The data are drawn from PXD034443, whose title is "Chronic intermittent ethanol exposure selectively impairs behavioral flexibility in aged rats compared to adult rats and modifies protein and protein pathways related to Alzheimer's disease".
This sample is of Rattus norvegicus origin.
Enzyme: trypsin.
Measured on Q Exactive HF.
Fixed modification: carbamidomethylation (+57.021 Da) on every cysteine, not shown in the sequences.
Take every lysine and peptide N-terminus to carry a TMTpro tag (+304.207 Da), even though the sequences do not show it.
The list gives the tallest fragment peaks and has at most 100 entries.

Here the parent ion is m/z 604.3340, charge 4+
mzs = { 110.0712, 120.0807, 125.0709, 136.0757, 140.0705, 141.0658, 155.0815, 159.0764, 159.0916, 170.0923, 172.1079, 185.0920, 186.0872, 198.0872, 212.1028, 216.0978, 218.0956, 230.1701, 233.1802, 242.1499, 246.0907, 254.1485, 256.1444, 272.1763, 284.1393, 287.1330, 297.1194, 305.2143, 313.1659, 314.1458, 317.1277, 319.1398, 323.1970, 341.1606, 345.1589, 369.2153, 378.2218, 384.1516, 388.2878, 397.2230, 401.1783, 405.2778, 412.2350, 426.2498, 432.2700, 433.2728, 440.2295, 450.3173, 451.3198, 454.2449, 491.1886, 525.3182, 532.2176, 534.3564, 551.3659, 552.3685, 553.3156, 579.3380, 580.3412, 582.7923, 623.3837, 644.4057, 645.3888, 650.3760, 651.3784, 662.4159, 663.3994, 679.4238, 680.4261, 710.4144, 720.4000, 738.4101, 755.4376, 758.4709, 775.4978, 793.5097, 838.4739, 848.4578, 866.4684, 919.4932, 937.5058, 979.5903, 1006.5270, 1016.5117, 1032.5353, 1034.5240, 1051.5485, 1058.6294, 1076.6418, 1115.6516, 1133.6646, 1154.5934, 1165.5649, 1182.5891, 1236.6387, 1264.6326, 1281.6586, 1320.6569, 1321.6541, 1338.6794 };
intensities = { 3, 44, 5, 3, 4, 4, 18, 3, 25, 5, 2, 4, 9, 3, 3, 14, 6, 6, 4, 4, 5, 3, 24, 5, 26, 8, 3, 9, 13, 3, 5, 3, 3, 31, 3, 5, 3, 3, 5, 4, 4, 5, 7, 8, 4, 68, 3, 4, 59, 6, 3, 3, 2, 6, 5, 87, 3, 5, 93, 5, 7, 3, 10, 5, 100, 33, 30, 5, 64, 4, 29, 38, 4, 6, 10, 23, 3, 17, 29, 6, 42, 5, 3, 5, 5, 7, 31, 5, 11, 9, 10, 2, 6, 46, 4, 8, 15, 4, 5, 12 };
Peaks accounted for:
y1 +K	451.32
y2 +T	552.37
y3 +Q	680.43
y4 +I	793.51
y5 +W	979.59
y6 +P	1076.64
y7 +G	1133.66
b1 +Q	433.27
b2 +F	580.34
b3 +A	651.38
b4 +S	738.41
b5 +Q	866.47
b6 +A	937.51
b7 +N	1051.55
b8 +M	1182.59
b9 +V	1281.66
b10 +G	1338.68
y2-H2O	534.36
y3-H2O	662.42
y3-NH3	663.40
y4-H2O	775.50
y6-H2O	1058.63
y7-H2O	1115.65
b4-H2O	720.40
b5-H2O	848.46
b6-H2O	919.49
b7-NH3	1034.52
b8-NH3	1165.56
b9-NH3	1264.63
b10-H2O	1320.66
b10-NH3	1321.65
a1	405.28
a3	623.38
a4	710.41
a5	838.47
a8	1154.59
internal AS-H2O	141.07
internal GP	155.08
internal AS	159.08
internal AN	186.09
internal SQ-H2O	198.09
internal SQ	216.10
internal NM-CO	218.10
internal IQ	242.15
internal NM	246.09
internal VGP	254.15
internal PW-CO	256.14
internal PW	284.14
internal ASQ	287.13
internal QAN	314.15
internal ANM	317.13
internal GPW	341.16
internal NMV	345.16
internal PWI	397.22
internal SQAN	401.18
internal VGPW	440.23
internal GPWI	454.24
Imm-F	120.08
Imm-W	159.09
tag ion	305.21
Best hit: QFASQANMVGPWIQTK 0.99
Modified residues: only the fixed ones; Formula: C97[13C]14H174N24[15N]4O29S; Calculated mass: 2413.3073 Da; Mass error: -0.2 ppm; Share of listed intensity explained: 87%; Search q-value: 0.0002; Order not shown by the fragments: none